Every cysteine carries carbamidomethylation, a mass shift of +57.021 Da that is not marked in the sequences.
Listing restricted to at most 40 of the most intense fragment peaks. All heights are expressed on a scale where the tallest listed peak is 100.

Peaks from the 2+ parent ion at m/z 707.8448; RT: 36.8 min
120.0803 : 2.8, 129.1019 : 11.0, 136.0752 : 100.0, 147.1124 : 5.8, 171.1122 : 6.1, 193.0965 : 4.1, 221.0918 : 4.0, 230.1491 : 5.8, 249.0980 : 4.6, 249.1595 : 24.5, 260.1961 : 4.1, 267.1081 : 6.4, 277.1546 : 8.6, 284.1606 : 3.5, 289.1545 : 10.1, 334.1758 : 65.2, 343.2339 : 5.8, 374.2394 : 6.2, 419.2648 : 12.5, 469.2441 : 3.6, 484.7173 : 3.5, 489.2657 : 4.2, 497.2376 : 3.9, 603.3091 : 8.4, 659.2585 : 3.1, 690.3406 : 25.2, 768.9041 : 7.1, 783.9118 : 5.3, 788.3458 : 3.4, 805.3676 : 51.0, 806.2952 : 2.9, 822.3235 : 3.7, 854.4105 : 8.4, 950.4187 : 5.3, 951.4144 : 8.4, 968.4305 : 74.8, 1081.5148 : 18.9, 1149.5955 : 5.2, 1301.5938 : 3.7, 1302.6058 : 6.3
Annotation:
147.11	y1+ +K
260.20	y2+ +L
374.24	y3+ +N
489.27	y4+ +D
603.31	y5+ +N
690.34	y6+ +S
805.37	y7+ +N[+0.9840]
968.43	y8+ +Y
484.72	y8++
1081.51	y9+ +I
1301.59	y11+ +GY
171.11	b2+ +LG
334.18	b3+ +Y
129.10	y1-H2O+
788.35	y7-NH3+
950.42	y8-H2O+
193.10	int GY-CO
221.09	int GY
249.16	int YI-CO
277.15	int YI
497.24	int GYIY
136.08	immonium Y
Proposed peptide: LGYIYN[+0.9840]SNDNLK
Probability: 99%
Next best: none
Mods: deamidation on N6
Molecular formula: C63H95N15O22
Calculated monoisotopic mass: 1413.6776 Da
Precursor mass error: -1.8 ppm
Matched intensity: 81%
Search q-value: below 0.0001
Observed mass: 1413.675 Da
Order taken from the database: none

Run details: Source species: Prevotella intermedia ATCC 25611 = DSM 20706. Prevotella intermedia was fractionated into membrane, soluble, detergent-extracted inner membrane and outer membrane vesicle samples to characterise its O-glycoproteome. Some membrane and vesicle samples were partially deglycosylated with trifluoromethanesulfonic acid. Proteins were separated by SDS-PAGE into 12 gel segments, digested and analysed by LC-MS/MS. Sample details: strain: ATCC 25611. The protease here was trypsin. Tandem mass spectra were obtained on Orbitrap Fusion Lumos.